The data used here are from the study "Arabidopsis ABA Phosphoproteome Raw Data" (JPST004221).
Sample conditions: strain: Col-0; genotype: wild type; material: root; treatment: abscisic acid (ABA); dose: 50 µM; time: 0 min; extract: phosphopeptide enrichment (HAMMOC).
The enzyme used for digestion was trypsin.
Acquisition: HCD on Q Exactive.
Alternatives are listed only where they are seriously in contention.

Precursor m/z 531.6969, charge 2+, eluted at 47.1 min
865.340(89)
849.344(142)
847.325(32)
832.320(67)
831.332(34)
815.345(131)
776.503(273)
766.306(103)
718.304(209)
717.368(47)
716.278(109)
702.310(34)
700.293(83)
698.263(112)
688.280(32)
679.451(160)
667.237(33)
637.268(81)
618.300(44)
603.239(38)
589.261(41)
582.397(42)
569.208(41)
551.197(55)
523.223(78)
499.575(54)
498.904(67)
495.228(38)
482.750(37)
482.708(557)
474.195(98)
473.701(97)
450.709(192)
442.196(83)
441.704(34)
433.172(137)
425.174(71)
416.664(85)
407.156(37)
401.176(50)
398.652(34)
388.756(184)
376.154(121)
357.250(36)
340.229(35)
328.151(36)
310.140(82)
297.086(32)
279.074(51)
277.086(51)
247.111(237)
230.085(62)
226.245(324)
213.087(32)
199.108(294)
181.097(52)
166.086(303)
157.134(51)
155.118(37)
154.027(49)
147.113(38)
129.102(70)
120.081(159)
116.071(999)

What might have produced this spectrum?
VM[+15.9949]EFNET[+79.9663]P - near certain

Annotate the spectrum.
116.07 is y1, 120.08 is imm F, 199.11 is y2-H3PO4, 247.11 is b2, 277.09 is int M[+15.9949]E, 279.07 is y2-H2O, 297.09 is y2, 328.15 is y3-H3PO4, 376.15 is b3, 442.20 is y4-H3PO4, 482.71 is precursor-H3PO4++, 495.23 is a4, 523.22 is b4, 589.26 is y5-H3PO4, 637.27 is b5, 702.31 is b6-CH4SO, 718.30 is y6-H3PO4, 766.31 is b6, 849.34 is b7-H3PO4, 865.34 is y7-H3PO4

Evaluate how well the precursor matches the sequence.
The calculated m/z is 531.6961, so the error is +1.5 ppm.

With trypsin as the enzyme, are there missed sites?
Count: 0.

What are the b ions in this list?
b2, b3, b4, b5 and b6.